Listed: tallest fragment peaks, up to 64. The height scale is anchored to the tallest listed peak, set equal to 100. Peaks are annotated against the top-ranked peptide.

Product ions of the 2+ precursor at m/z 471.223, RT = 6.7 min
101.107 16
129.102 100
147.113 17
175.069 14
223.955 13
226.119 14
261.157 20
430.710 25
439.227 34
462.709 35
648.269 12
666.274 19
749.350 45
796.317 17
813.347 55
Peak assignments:
m/z 147.113: y1
m/z 261.157: y2
m/z 666.274: y5
m/z 813.347: y6
m/z 129.102: y1-H2O
m/z 648.269: y5-H2O
m/z 749.350: y6-CH4SO
m/z 796.317: y6-NH3
m/z 101.107: a1
m/z 439.227: parent-CH4SO²⁺
m/z 462.709: parent-NH3²⁺
Match: KFEM(+15.99)ENK (0.99)
Modified residues: oxidation on M4; Elemental formula: C40H64N10O14S; Explained intensity: 85%; Bond coverage: 4 of 6; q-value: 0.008; Species: Eubacterium maltosivorans

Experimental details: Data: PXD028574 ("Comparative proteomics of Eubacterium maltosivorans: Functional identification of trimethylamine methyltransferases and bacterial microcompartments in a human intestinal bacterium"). Organism of origin: Eubacterium maltosivorans. Cell pellets were sonicated, reduced (DTT), denatured (urea), alkylated (acrylamide), cleaned up by PAC on speedbeads, trypsin-digested overnight; peptides analysed by nanoLC-MS/MS on an Orbitrap Exploris 480. enzyme=trypsin. Data were collected with HCD fragmentation on Orbitrap Exploris 480.